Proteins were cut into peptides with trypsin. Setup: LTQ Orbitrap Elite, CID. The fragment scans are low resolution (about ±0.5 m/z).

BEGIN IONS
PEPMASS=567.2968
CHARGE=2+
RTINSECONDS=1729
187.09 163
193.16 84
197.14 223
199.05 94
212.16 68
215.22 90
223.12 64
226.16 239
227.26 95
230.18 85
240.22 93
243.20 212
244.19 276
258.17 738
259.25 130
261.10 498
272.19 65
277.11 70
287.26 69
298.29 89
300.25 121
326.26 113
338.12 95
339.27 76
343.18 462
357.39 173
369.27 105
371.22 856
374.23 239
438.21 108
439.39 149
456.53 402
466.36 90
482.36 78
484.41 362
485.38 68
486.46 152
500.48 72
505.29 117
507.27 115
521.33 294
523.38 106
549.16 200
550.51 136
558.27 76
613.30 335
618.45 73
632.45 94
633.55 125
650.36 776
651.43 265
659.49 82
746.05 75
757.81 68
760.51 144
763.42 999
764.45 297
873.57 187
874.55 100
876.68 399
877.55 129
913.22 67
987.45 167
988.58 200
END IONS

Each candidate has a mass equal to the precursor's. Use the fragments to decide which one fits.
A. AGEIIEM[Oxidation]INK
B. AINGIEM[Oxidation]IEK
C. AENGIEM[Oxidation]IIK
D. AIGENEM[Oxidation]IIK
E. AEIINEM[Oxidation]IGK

Which one? A, AGEIIEM[Oxidation]INK.

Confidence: 99%
Fragment assignments: 261.10 y(2), 374.23 y(3), 521.33 y(4), 650.36 y(5), 763.42 y(6), 876.68 y(7), 258.17 b(3), 371.22 b(4), 484.41 b(5), 613.30 b(6), 760.51 b(7), 873.57 b(8), 987.45 b(9), 243.20 y(2)-H2O, 244.19 y(2)-NH3, 988.58 y(8)-NH3, 240.22 b(3)-H2O, 466.36 b(5)-H2O, 230.18 a(3), 343.18 a(4), 558.27 parent-H2O²⁺, 485.38 b(5) 13C, 651.43 y(5) 13C, 764.45 y(6) 13C, 874.55 b(8) 13C, 877.55 y(7) 13C